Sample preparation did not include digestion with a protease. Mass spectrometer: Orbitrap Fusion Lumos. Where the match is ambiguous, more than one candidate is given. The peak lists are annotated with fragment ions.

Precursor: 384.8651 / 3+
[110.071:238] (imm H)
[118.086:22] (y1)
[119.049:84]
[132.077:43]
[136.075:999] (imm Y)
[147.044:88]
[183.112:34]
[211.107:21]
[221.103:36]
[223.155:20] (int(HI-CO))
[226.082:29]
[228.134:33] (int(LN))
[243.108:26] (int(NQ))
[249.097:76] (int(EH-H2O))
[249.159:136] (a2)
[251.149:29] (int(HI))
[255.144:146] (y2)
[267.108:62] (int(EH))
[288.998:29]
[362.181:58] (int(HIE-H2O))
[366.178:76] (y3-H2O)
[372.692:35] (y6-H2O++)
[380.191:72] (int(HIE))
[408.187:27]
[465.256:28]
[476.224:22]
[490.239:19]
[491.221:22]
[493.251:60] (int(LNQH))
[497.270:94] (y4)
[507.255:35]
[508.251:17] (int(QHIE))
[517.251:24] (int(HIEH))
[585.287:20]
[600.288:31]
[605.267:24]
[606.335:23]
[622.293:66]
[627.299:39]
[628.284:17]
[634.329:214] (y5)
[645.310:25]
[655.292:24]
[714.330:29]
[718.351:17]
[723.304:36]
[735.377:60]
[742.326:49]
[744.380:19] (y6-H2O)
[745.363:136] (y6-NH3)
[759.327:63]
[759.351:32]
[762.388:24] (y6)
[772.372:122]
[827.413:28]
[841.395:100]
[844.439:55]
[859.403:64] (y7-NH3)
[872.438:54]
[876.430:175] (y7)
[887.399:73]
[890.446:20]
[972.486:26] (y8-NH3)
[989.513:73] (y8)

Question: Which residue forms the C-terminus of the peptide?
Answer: V (valine).

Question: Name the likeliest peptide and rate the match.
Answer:
- YLNQHIEHV - confident

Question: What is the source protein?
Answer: DNA excision repair protein ERCC-5 (ERCC5, P28715, Homo sapiens), residues 242 to 250.

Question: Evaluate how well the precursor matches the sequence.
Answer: m/z calculated: 384.8647. Resulting error: +1.0 ppm.

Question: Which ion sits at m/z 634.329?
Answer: The peak at m/z 634.329 comes from y5, that is, the last 5 residues (HIEHV), charge 1+.

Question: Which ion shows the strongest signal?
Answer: The signal at m/z 136.075 corresponds to imm Y, namely the immonium ion of tyrosine.